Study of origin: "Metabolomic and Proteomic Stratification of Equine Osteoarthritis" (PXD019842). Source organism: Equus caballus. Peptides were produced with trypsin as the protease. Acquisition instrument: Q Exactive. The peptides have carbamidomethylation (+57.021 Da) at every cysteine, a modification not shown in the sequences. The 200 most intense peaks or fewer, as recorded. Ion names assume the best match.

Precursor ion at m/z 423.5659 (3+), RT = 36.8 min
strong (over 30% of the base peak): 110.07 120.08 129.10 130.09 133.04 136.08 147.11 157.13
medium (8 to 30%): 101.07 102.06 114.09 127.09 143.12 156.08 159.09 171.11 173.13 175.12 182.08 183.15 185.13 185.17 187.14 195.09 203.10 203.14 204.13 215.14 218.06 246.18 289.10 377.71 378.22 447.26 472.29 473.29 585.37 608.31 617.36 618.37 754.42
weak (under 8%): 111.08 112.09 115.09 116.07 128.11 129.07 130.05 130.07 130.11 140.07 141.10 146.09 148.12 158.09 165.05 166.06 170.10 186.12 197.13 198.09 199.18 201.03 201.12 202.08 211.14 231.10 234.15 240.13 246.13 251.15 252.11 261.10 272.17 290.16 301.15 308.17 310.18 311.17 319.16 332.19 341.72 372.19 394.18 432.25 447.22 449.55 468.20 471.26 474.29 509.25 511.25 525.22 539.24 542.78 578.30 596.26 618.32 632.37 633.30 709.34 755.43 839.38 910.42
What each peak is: y1 +K = 147.11, y2 +V = 246.18, y4 +SN = 447.26, y6 +GL = 617.36, y7 +H = 754.42, y7²⁺ = 377.71, y10²⁺ +GCI = 542.78, y11²⁺ +A = 578.30, b2 +LA = 185.13, b7 = 709.34, y1-H2O = 129.10, y1-NH3 = 130.09, a2 = 157.13, AGC internal = 289.10, SNV internal = 301.15, IHG internal = 308.17, GLSN internal = 372.19, GCIH internal = 468.20, imm H = 110.07, imm C(cam) = 133.04, imm H 13C = 111.08, y1 13C = 148.12, y7²⁺ 13C = 378.22, y6 13C = 618.37, y7 13C = 755.43
Assignment: LAGCIHGLSNVK, probability 99%
Formula: C54H93N17O16S | Share of listed intensity explained: 45% | Bonds covered: 8 of 11 | Species: Equus caballus | Cleavage: one end was not made by the enzyme | Residues the ladder does not order: G3-I5, S9-N10